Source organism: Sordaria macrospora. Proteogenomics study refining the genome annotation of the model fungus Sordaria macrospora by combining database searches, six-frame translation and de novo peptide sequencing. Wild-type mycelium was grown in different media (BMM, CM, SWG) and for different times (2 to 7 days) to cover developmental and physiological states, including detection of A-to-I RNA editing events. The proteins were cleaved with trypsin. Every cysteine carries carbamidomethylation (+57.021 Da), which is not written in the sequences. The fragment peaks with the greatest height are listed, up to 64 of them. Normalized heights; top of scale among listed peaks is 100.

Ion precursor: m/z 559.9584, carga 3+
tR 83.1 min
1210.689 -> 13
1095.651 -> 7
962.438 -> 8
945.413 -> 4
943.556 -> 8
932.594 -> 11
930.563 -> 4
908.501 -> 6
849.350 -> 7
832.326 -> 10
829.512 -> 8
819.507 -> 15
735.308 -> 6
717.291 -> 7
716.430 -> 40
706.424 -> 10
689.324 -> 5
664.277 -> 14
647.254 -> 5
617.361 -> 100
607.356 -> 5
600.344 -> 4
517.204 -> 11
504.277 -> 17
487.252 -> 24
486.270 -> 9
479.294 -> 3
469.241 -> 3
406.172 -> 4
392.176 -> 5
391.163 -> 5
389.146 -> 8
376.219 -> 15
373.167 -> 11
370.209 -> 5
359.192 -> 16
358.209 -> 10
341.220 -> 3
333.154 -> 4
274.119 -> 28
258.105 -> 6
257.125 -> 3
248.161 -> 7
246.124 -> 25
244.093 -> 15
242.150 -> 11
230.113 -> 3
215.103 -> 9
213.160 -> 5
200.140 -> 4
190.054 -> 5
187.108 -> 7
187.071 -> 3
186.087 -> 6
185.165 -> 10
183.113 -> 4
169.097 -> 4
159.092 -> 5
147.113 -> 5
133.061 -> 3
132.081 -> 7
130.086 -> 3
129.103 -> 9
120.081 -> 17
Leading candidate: SWDQFANLVLQQTK, probability 0.99
Chemical formula: C76H116N20O23
Calculated monoisotopic mass: 1676.8522 Da
Error: +0.7 ppm
Explained intensity: 74%
Cleavages seen: 12 of 13
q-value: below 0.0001
Protein match: U6 snRNA-associated Sm-like protein LSm1 (LSM1, A0A8S8ZYC4)
Protein positions: 71-84
Species: Sordaria macrospora
Observed mass: 1676.853 Da
Residues the ladder does not order: S1-W2
Marked peaks:
immonium F	120.08
y1-H2O	129.10
y1-NH3	130.09
y1	147.11
immonium W	159.09
internal LV-CO	185.17
internal AN	186.09
internal LV	213.16
internal QT	230.11
internal LQ	242.15
internal DQ	244.09
a2	246.12
y2	248.16
internal QQ	257.13
b2	274.12
internal FAN	333.15
internal VLQ	341.22
y3-H2O	358.21
y3-NH3	359.19
internal LQQ	370.21
y3	376.22
b3	389.15
internal DQF	391.16
y4-H2O	486.27
y4-NH3	487.25
y4	504.28
b4	517.20
y5	617.36
b5	664.28
y6	716.43
b6	735.31
y7	829.51
b7-NH3	832.33
b7	849.35
y8	943.56
b8-NH3	945.41
b8	962.44
Probably co-isolated: VDAALDYLLVQFGKK [z=3] - b2 215.10, y4 479.29, y5 607.36, y6 706.42, y7 819.51, y8 932.59, y9 1095.65, y10 1210.69